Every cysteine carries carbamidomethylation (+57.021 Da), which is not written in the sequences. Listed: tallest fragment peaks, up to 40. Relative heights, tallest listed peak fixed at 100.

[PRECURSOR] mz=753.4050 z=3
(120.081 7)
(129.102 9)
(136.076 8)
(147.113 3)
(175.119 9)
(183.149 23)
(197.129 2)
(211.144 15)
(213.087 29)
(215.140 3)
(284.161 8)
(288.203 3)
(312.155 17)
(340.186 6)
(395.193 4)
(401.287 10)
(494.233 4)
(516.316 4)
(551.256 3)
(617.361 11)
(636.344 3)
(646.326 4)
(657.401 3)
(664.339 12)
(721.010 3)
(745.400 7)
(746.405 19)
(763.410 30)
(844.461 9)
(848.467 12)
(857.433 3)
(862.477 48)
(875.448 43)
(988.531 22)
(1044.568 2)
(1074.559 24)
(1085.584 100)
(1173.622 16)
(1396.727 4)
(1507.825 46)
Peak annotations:
  175.119 y1
  183.149 internal-PL-CO
  197.129 internal-VP
  211.144 internal-PL
  213.087 internal-PD
  288.203 y2
  312.155 internal-VPD
  340.186 internal-PLE
  401.287 y3
  494.233 b5
  516.316 y4
  551.256 b6
  617.361 y5
  636.344 a7
  646.326 b7-H2O
  664.339 b7
  745.400 b8-H2O
  746.405 y6
  763.410 b8
  844.461 b9-H2O
  857.433 y7-H2O
  862.477 b9
  875.448 y7
  988.531 y8
  1074.559 b11
  1085.584 y9
  1173.622 b12
  1396.727 y12
Suggested sequence: EAGVHGLVVPDVPLEETDILR (prob. 0.99)
Modifications: none
Calculated monoisotopic mass: 2257.1954 Da
Mass error: -1.0 ppm
Backbone bonds with an ion: 15 of 20
Protein match: Uncharacterized protein (LOC100832579, I1H330)
Residues: 185-205
Protein's organism: Brachypodium distachyon
Precursor neutral mass: 2257.193 Da
Stretches of unproven order: E1-H5, P10-D11

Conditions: The sample comes from Brachypodium distachyon. Cleavage enzyme: trypsin. The mass spectrometer was Q Exactive HF. Fragments with a clear isotope pattern were recalculated as singly charged ions.